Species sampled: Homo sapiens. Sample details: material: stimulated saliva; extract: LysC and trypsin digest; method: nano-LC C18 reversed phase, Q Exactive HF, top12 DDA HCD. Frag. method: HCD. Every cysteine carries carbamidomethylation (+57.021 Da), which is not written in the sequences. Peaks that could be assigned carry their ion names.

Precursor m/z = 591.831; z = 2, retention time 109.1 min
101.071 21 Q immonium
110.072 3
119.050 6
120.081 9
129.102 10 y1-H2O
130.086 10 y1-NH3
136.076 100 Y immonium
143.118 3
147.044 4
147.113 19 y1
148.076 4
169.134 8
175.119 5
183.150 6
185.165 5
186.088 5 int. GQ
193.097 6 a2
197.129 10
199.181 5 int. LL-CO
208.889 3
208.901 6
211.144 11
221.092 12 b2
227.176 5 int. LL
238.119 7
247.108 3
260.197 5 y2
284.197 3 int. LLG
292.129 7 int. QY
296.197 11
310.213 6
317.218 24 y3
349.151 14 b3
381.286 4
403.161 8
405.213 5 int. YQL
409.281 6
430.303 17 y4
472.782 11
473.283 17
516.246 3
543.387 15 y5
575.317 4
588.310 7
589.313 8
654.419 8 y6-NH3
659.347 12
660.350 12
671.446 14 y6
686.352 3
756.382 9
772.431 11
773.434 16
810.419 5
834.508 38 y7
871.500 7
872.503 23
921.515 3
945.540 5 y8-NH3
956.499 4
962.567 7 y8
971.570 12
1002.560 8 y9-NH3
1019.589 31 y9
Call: YGQYQLLGIK, very high, 99%
Modified residues: none
Cleavages seen: 9 of 9
From protein: Pancreatic adenocarcinoma up-regulated factor (ZG16B, Q96DA0)
Order not fixed by the main ion series: none